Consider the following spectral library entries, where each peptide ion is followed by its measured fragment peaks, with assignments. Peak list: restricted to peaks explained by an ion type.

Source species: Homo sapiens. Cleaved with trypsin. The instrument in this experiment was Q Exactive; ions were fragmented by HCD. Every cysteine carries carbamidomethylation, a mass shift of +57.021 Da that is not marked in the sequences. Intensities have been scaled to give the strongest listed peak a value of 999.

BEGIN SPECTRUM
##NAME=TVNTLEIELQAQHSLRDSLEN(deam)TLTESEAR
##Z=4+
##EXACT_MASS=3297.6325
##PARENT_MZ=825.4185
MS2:
692.32 -- 999 [y6]
906.45 -- 907 [y8]
1033.52 -- 564 [y27^3]
805.41 -- 408 [y7]
1264.62 -- 401 [y22^2]
246.16 -- 399 [y2]
462.23 -- 384 [y4]
1079.52 -- 384 [y19^2]
591.27 -- 376 [y5]
315.17 -- 345 [b3]
243.13 -- 344 [int LE]
924.13 -- 342 [y24^3]
1143.55 -- 342 [y20^2]
979.98 -- 328 [y17^2]
1021.48 -- 324 [y9]
1350.66 -- 306 [y12]
911.44 -- 263 [y16^2]
1200.09 -- 247 [y21^2]
1321.18 -- 232 [y23^2]
811.40 -- 223 [y14^2]
961.81 -- 222 [y25^3]
995.51 -- 221 [y26^3]
881.10 -- 209 [y23^3]
458.22 -- 206 [int NTLE]
1150.53 -- 177 [y10]
1385.69 -- 171 [y24^2]
1044.02 -- 155 [y18^2]
889.44 -- 152 [y8-NH3]
975.49 -- 152 [b26^3]
843.41 -- 151 [y22^3]
END SPECTRUM
Estimated confidence: confident

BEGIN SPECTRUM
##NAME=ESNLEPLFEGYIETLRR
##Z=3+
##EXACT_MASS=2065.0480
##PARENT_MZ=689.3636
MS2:
747.41 -- 999 [y12^2]
313.11 -- 264 [b3-H2O]
811.93 -- 204 [y13^2]
925.49 -- 169 [y15^2]
175.12 -- 158 [y1]
803.43 -- 129 [y13-H2O^2 13C]
802.93 -- 120 [y13-H2O^2]
868.47 -- 119 [y14^2]
504.29 -- 114 [y8^2]
426.20 -- 83 [b4-H2O]
969.01 -- 78 [y16^2]
183.15 -- 69 [int PL-CO]
738.90 -- 61 [y12-NH3^2]
199.07 -- 60 [b2-H2O]
211.14 -- 53 [int PL]
990.54 -- 53 [y8-NH3]
699.38 -- 50 [y11^2 13C]
698.88 -- 50 [y11^2]
917.48 -- 42 [y15-NH3^2 13C]
1007.57 -- 41 [y8]
228.13 -- 39 [int NL]
1119.58 -- 38 [y9-NH3]
568.81 -- 37 [y9^2]
738.41 -- 37 [y12-H2O^2]
243.13 -- 37 [int LE]
200.14 -- 35 [int NL-CO]
545.35 -- 33 [y4]
1266.64 -- 31 [y10-NH3]
916.98 -- 30 [y15-NH3^2]
487.26 -- 29 [int EPLF]
657.37 -- 28 [y5-NH3]
215.14 -- 26 [int TL]
357.18 -- 24 [int NLE]
END SPECTRUM
Estimated confidence: probable

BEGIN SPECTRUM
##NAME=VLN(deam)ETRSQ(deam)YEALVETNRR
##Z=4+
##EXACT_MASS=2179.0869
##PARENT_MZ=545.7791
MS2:
656.65 -- 999 [y16^3]
694.35 -- 457 [y17^3]
185.16 -- 410 [a2]
618.31 -- 309 [y15^3]
575.29 -- 243 [y14^3]
213.16 -- 109 [b2]
479.77 -- 95 [y8^2]
175.12 -- 89 [y1]
733.86 -- 80 [y12^2]
273.66 -- 73 [y4^2]
757.39 -- 69 [y6-NH3]
529.28 -- 33 [y4-NH3]
853.93 -- 32 [y14-NH3^2]
387.71 -- 27 [y6^2]
774.42 -- 24 [y6]
870.48 -- 22 [y7-NH3]
245.08 -- 21 [int N(deam)E]
444.25 -- 21 [y7^2]
675.35 -- 18 [y5]
217.08 -- 18 [int SQ(deam)]
END SPECTRUM
Estimated confidence: probable